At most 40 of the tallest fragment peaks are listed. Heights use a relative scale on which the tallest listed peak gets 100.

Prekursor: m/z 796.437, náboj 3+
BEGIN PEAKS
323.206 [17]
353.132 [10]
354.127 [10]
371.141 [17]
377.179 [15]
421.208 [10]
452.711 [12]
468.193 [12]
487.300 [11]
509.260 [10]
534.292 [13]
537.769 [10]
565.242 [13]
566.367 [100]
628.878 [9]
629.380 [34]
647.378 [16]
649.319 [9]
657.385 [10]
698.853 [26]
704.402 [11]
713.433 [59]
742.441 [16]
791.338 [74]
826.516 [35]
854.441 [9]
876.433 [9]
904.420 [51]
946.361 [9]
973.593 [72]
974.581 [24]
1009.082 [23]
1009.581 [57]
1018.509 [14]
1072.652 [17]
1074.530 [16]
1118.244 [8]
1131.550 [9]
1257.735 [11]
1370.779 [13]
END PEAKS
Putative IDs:
  GGYQVNGIDINLELIEDLKLK(carb): 0.30
Annotated peaks: 628.878 = y10++, 1370.779 = y11+ +N, 742.441 = y12++ +I, 904.420 = b9+, 1131.550 = b11+ +IN

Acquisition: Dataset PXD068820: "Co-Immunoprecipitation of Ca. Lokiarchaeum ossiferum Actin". Taxon: Candidatus Lokiarchaeum ossiferum. Sample conditions: material: formaldehyde-crosslinked cell lysate; treatment: anti-Lokiactin antibody pull-down; extract: immunoprecipitation, on-bead digest. The protein sample was treated with trypsin for digestion. Instrument used: timsTOF HT.